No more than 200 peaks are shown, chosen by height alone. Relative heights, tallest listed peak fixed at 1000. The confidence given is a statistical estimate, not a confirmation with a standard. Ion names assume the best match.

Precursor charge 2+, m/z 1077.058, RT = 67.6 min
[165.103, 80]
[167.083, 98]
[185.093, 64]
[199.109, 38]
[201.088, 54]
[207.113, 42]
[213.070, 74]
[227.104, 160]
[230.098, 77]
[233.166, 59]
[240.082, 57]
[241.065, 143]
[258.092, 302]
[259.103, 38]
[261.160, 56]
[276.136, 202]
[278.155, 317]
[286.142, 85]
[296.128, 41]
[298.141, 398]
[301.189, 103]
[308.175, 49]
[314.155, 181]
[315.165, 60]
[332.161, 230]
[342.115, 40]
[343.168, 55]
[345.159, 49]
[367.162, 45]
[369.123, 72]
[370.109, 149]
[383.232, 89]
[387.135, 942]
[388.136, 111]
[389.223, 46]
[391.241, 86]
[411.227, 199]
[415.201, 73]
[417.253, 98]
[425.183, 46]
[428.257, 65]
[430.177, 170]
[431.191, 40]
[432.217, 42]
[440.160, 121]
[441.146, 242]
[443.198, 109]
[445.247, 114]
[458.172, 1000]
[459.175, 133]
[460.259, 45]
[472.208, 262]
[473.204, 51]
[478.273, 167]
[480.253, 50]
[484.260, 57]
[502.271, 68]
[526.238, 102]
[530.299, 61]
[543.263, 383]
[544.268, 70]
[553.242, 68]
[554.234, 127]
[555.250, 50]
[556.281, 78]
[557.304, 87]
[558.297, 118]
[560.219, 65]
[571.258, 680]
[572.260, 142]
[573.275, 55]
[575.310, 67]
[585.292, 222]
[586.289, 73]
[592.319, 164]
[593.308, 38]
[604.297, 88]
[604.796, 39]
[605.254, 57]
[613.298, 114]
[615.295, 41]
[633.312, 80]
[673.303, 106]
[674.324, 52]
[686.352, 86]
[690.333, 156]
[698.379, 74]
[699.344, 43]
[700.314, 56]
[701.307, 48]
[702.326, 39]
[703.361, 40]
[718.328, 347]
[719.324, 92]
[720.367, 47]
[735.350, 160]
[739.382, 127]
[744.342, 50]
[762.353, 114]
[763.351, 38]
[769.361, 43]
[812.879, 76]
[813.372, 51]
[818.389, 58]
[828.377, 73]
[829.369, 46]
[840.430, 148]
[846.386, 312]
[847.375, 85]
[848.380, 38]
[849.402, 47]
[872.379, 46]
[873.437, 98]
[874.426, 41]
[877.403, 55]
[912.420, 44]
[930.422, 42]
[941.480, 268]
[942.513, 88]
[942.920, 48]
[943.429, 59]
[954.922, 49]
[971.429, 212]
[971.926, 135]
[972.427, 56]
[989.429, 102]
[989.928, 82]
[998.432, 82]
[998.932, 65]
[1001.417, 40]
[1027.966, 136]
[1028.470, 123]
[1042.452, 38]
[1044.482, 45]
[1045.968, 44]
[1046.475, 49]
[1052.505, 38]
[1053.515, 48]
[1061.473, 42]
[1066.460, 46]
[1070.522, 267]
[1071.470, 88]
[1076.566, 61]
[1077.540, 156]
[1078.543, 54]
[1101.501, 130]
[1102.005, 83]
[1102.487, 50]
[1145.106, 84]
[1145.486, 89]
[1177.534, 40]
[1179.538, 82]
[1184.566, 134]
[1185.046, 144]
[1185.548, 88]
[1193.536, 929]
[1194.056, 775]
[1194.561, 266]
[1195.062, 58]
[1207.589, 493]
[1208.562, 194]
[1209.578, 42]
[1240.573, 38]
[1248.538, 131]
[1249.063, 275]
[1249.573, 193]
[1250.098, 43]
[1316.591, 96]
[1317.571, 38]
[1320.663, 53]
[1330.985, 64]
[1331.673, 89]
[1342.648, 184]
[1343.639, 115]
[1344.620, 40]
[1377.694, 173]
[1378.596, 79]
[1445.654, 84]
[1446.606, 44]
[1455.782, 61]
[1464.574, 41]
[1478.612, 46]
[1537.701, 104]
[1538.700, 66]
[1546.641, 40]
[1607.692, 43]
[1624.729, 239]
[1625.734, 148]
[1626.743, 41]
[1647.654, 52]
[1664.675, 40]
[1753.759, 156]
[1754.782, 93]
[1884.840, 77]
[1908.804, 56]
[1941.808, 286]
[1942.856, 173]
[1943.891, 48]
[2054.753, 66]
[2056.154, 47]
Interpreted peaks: 286.142 (b(3)) | 301.189 (y(3)) | 343.168 (b(4)) | 415.201 (y(4)-NH3) | 472.208 (b(5)) | 585.292 (b(6)) | 698.379 (b(7)) | 1342.648 (y(13)) | 1377.694 (b(13))
Sequence: (+27.99)-SGLGELILPENEPGSSIMPGK, uncertain, 40%; alternatively another sequence or form, uncertain, 60%
Neutral mass: 2152.101 Da

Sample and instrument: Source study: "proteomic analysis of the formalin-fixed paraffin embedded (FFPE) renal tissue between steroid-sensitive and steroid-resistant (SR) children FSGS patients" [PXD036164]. The sample analysed here came from Homo sapiens. Conditions of this sample: material: kidney biopsy, formalin-fixed paraffin-embedded; clinical group: focal segmental glomerulosclerosis (children). The protein sample was treated with trypsin for digestion. Acquisition: HCD on Q Exactive HF.